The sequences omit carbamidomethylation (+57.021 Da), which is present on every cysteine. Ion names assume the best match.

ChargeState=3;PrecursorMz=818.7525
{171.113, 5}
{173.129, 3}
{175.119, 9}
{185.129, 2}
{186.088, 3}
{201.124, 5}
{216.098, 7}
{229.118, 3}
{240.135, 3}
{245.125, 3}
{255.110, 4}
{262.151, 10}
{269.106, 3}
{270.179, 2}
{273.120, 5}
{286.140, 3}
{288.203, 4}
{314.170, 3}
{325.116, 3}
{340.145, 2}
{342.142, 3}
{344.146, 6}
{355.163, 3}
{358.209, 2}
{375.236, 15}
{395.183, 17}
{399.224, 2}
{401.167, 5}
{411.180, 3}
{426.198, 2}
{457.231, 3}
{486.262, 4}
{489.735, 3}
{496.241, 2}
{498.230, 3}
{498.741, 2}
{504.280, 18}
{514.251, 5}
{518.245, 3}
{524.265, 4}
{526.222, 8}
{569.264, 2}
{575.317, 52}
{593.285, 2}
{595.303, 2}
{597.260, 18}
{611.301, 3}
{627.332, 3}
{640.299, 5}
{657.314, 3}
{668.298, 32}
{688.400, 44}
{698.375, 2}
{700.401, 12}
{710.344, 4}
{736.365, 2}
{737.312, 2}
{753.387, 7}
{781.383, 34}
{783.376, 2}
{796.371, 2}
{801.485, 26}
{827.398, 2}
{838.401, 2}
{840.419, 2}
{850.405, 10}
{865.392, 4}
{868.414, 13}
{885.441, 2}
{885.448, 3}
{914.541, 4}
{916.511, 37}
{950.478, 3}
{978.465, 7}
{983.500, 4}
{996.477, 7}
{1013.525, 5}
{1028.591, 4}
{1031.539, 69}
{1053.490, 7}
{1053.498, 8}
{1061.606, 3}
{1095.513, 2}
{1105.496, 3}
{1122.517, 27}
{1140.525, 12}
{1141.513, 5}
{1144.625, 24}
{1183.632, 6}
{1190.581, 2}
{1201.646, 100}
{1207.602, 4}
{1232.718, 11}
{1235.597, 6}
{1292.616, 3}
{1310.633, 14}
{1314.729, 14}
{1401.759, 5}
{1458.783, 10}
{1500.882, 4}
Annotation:
LG internal	171.113
LS-CO internal	173.129
y1	175.119
AL internal	185.129
QG internal	186.088
LS internal	201.124
SQ internal	216.098
LD internal	229.118
y2-NH3	245.125
SQG-H2O internal	255.110
y2	262.151
HM internal	269.106
SQG internal	273.120
GLD internal	286.140
LAE internal	314.170
HMA internal	340.145
LDD internal	344.146
y3-NH3	358.209
y3	375.236
b3	395.183
LGLD internal	399.224
GLDD internal	401.167
HMAA internal	411.180
LDDL internal	457.231
b9-H2O(2+)	489.735
a4	498.230
b9(2+)	498.741
y4	504.280
b10-H2O(2+)	518.245
b4	526.222
a5	569.264
y5	575.317
b5	597.260
a6	640.299
b6	668.298
y6	688.400
a7	753.387
b7	781.383
y7	801.485
a8	840.419
b8-H2O	850.405
b8	868.414
y8	916.511
b9-H2O	978.465
b9	996.477
y9-H2O	1013.525
y9	1031.539
b10	1053.490
b11-H2O	1122.517
b11	1140.525
y10	1144.625
y11-H2O	1183.632
y11	1201.646
b12-H2O	1235.597
b13-H2O	1292.616
b13	1310.633
y12	1314.729
y13	1401.759
y14	1458.783
Candidate: AWHMAALSQGSLGLDDLLAELSR
Assignment confidence: secure, 99%
Mods: none | Precursor error: -0.7 ppm | Matched intensity: 84% | Source protein: DUF885 domain-containing protein (SRIMR7_37235, A0ABY3ZEA7) | Protein's organism: Streptomyces rimosus | Order not fixed by the main ion series: A1-H3

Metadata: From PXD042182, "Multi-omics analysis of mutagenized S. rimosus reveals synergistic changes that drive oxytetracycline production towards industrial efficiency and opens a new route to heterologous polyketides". Source species: Streptomyces rimosus subsp. rimosus. Experimental condition: material: cells. The protease here was trypsin. Which instrument? Q Exactive HF. Fragment m/z values are singly charged equivalents where a charge could be assigned, and as recorded otherwise.